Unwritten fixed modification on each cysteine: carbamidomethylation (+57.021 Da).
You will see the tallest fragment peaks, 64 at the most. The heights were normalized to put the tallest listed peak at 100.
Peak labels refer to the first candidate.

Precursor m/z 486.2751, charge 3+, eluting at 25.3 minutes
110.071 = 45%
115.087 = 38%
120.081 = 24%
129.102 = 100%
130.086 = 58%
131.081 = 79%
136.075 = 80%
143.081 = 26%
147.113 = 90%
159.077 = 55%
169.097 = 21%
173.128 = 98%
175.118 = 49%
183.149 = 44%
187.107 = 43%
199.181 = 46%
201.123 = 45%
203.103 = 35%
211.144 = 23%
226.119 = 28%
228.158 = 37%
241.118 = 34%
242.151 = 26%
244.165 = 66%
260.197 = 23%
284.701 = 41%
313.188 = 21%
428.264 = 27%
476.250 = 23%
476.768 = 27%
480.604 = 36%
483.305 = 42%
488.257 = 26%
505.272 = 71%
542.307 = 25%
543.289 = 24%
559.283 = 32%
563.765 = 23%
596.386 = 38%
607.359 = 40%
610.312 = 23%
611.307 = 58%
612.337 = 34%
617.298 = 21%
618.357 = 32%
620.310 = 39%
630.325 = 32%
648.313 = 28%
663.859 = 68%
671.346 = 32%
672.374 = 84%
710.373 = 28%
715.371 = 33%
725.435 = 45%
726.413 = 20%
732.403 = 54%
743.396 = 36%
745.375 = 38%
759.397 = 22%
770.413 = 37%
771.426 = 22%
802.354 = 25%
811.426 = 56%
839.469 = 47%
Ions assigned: y1-H2O (129.102), y1-NH3 (130.086), y1 (147.113), b4²⁺ (242.151), precursor-NH3³⁺ (480.604), b4 (483.305), y4 (505.272), b5 (596.386), b10²⁺ (612.337), y5 (618.357), y11-NH3²⁺ (663.859), y11²⁺ (672.374), y6-NH3 (715.371), b6 (725.435), y6 (732.403), b7 (839.469)
Peptide call: LNRVLENLDRSK (fairly confident)
PTMs: none
Molecular formula: C61H109N21O20
Mass error: -8.4 ppm
Backbone bonds with an ion: 8 of 11
Protein's organism: Mus musculus
Order not fixed by the main ion series: N2-V4, D9-R10

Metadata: Species in the dataset: Homo sapiens and Mus musculus. Recorded for this sample: strain: C57BL/6; material: cerebellum; genotype: wild type; extract: whole tissue lysate (8 M urea); method: Orbitrap Exploris 480. For digestion, trypsin was used. Ion dissociation was performed by HCD.